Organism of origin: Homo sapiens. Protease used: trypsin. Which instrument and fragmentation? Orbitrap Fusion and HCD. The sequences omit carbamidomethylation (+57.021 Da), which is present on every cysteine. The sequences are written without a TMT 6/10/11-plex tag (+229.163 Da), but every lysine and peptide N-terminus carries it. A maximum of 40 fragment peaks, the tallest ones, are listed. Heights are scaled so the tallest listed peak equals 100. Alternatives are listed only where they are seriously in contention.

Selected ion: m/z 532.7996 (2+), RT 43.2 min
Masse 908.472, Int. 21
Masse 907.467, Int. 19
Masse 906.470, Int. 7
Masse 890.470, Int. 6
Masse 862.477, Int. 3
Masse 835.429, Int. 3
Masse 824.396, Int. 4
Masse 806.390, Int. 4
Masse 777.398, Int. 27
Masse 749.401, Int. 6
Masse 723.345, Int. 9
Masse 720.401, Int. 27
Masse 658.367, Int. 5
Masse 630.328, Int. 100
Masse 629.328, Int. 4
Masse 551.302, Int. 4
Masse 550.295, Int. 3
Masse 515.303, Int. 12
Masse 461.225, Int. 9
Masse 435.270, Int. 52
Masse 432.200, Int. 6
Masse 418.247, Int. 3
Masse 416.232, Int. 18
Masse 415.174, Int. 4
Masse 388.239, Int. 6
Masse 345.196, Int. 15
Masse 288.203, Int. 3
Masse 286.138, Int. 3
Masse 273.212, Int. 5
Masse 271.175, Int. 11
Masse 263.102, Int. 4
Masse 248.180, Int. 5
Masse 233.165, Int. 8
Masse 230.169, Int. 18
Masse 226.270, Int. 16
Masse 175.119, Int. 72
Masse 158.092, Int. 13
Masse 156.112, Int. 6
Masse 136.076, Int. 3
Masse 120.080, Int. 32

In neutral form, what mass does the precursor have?
It is 1063.585 Da, since (m/z − 1.00728) × 2 gives that value.

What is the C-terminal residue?
Residue: arginine (R).

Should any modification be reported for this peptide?
No reportable modification.

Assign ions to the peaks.
y1 +R 175.119
y2 +L 288.203
y3 +F 435.270
y4 +D 550.295
y6 +AV 720.401
b1 +D 345.196
b2 +A 416.232
b3 +V 515.303
b4 +D 630.328
b5 +F 777.398
b6 +L 890.470
y1-NH3 158.092
y2-NH3 271.175
y3-NH3 418.247
a2 388.239
a5 749.401
DF internal 263.102
AVD internal 286.138
F immonium 120.080
cleaved tag 230.169

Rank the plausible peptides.
DAVDFLR
Confidence in the match: secure

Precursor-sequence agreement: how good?
The calculated m/z is 532.8005, so the error is -1.7 ppm.

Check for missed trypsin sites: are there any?
Zero missed sites.

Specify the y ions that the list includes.
y1, y2, y3, y4 and y6.